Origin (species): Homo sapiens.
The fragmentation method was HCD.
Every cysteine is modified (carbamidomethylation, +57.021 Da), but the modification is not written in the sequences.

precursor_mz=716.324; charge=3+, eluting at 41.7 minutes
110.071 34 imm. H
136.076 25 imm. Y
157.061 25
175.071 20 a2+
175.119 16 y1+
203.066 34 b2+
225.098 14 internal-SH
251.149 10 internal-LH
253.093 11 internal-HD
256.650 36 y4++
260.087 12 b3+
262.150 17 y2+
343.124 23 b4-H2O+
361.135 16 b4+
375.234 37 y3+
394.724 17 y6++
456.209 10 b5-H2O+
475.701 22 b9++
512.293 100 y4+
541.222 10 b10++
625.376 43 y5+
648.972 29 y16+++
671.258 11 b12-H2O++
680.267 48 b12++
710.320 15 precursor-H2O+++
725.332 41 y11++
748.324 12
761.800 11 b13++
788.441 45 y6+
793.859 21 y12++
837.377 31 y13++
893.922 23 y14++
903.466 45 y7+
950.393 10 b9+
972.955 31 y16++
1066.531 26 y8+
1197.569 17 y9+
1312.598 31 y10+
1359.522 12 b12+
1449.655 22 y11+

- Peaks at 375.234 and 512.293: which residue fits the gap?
  Measured gap 137.059 versus residue mass 137.059: a match to histidine (H).

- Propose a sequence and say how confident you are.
  SDGTISHHDMYDYLHLSR
Match probability: 0.99
Lower-ranked matches: -